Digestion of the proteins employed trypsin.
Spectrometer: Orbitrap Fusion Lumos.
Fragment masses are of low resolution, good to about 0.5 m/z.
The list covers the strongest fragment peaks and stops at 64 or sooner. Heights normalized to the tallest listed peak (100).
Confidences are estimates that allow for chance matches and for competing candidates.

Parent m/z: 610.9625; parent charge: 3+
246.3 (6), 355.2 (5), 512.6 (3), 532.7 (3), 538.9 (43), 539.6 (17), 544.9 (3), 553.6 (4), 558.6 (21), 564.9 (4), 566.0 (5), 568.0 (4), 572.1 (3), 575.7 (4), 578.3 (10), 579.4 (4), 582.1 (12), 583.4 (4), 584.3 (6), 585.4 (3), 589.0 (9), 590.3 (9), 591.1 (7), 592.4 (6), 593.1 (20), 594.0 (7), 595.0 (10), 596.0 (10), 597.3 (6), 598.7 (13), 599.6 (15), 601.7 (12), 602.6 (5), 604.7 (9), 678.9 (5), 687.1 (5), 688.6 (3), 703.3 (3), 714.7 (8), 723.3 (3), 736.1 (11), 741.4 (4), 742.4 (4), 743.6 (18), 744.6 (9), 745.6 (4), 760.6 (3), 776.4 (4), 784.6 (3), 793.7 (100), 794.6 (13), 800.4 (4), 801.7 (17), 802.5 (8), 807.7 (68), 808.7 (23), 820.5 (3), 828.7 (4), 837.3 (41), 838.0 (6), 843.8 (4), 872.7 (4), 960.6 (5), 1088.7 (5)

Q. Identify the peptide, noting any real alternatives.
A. SAANDDEKEKPAVDDVK (firm, 99%)

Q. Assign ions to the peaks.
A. y2 (246.3), y7 (743.6), y10++ (564.9), y12++ (687.1), y14++ (801.7), y15++ (837.3), y15+++ (558.6), y16++ (872.7), y16+++ (582.1), b7 (703.3), b10++ (544.9), b11++ (593.1), b15++ (793.7)

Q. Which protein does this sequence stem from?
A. RanBD1 domain-containing protein (SELMODRAFT_165523, D8QV06), residues 194 to 210.

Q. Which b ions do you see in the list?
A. b7, b10, b11 and b15.

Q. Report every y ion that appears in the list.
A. y2, y7, y10, y12, y14, y15 and y16.

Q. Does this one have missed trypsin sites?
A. Number missed: 1, directly after K8.